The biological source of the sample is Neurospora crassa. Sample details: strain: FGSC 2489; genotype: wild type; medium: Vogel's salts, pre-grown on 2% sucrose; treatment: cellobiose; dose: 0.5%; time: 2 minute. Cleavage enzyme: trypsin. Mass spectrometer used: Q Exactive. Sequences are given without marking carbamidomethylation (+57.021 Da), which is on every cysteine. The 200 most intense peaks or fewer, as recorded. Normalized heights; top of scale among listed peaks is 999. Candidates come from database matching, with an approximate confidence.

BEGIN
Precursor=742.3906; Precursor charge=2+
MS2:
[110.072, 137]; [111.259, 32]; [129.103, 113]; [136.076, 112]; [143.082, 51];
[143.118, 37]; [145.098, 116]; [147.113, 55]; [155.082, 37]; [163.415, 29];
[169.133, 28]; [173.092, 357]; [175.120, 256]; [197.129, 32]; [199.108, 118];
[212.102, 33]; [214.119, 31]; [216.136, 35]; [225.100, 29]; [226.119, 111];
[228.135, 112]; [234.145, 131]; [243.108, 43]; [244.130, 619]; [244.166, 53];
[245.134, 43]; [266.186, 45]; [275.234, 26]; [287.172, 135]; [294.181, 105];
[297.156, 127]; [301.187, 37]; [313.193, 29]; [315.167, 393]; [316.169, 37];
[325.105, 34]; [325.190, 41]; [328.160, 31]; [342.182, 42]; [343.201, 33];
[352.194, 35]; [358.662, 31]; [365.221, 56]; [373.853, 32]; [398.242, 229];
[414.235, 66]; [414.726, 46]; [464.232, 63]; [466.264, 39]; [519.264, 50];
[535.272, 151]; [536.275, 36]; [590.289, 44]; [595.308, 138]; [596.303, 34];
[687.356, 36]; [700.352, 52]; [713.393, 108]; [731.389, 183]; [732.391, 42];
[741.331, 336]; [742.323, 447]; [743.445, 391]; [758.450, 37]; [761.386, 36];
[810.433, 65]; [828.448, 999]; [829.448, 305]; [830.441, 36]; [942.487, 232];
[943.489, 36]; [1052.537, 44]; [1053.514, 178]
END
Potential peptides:
* TAAAVQNPPVATESK (confidence 0.99)
Chemical formula: C63H106N18O23; Matched intensity: 64%; Cleavages seen: 11 of 14; From protein: YAG7-like dimerisation domain-containing protein (NCU03399, Q7RY12); Location: 3-17; Order not shown by the fragments: T1-A2, P9-V10, T12-E13
What each peak is:
* 147.113 = y1
* 234.145 = y2
* 464.232 = y4
* 535.272 = y5
* 731.389 = y7
* 828.448 = y8
* 414.726 = y8^2+
* 942.487 = y9
* 173.092 = b2
* 244.130 = b3
* 315.167 = b4
* 414.235 = b5
* 129.103 = y1-H2O
* 810.433 = y8-H2O
* 1052.537 = y10-H2O
* 1053.514 = y10-NH3
* 155.082 = b2-H2O
* 226.119 = b3-H2O
* 297.156 = b4-H2O
* 145.098 = a2
* 216.136 = a3
* 287.172 = a4
* 143.082 = int(AA)
* 169.133 = int(PV-CO)
* 197.129 = int(PV)
* 212.102 = int(NP)
* 214.119 = int(AAA)
* 228.135 = int(VQ)
* 243.108 = int(QN)
* 294.181 = int(PPV)
* 365.221 = int(PPVA)
* 466.264 = int(PPVAT)
* 595.308 = int(PPVATE)
* 245.134 = b3 isotope
* 316.169 = b4 isotope
* 536.275 = y5 isotope
* 732.391 = y7 isotope
* 829.448 = y8 isotope
* 943.489 = y9 isotope